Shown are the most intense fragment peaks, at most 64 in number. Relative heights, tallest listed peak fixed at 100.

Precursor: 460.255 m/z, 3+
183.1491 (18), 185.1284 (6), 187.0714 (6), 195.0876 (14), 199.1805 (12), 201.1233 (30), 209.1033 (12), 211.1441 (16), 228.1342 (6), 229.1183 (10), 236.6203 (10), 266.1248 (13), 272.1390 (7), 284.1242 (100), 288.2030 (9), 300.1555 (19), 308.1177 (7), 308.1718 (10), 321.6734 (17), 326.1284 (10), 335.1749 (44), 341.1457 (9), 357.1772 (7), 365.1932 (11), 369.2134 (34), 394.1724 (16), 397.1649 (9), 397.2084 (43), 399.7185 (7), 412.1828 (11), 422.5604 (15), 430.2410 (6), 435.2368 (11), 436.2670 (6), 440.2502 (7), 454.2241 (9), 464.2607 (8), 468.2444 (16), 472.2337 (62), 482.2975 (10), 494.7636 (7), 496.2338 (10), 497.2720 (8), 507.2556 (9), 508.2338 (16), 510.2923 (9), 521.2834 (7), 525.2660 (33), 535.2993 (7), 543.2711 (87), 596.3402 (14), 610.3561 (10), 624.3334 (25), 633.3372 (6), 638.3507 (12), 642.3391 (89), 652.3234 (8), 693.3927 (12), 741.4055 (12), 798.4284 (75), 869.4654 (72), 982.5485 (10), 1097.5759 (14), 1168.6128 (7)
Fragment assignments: a2 183.1491 | IA internal 185.1284 | AD internal 187.0714 | HG internal 195.0876 | DI-28 internal 201.1233 | AH internal 209.1033 | b2 211.1441 | AGV internal 228.1342 | DI internal 229.1183 | y4^2 236.6203 | AHG internal 266.1248 | y5^2 272.1390 | PAD internal 284.1242 | ADI internal 300.1555 | VAH internal 308.1718 | y6^2 321.6734 | HGM internal 326.1284 | y3 335.1749 | DIAG internal 357.1772 | VAHG internal 365.1932 | a4 369.2134 | AHGM internal 397.1649 | b4 397.2084 | y8^2 399.7185 | y13^3 422.5604 | y9^2 435.2368 | y4-18 454.2241 | PADIA internal 468.2444 | y4 472.2337 | a5 482.2975 | b5 510.2923 | PADIAG internal 525.2660 | y5 543.2711 | a7 610.3561 | y13-18^2 624.3334 | y13^2 633.3372 | b7 638.3507 | y6 642.3391 | y7 741.4055 | y8 798.4284 | y9 869.4654 | y10 982.5485 | y11 1097.5759 | y12 1168.6128
Possible peptides: {"LPADIAGVVAHGMK": 0.99}
Modifications: none
Elemental formula: C61H103N17O17S
Theoretical neutral mass: 1377.7439 Da
Matched intensity: 85%
Organism: Chlorobaculum tepidum
Precursor neutral mass: 1377.743 Da

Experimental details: Sample source (organism): Chlorobaculum tepidum TLS. Experimental condition: material: whole cell lysate; time: 20 hours post incubation. Digest: trypsin. Method used for fragmentation: HCD.